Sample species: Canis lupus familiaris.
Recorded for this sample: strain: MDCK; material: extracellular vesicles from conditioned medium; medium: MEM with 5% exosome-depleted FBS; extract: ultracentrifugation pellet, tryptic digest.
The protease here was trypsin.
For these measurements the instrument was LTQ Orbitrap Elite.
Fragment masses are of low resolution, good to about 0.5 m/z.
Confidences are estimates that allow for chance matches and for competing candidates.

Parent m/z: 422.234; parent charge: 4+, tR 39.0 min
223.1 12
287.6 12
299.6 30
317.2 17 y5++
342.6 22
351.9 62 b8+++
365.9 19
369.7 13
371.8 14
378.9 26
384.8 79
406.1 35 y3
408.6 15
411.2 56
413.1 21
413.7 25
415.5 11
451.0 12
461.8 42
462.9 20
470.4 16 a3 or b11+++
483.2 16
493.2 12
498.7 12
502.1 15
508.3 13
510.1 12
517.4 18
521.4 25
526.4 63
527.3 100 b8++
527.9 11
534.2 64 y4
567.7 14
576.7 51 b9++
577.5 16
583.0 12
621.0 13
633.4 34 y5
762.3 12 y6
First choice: (cam)-RRKPDTIEVQQMK
ID confidence: 55%
Alternatives: RRK(cam)PDTIEVQQMK - 10%
Same sequence; the site is what is uncertain.
Observed mass: 1684.907 Da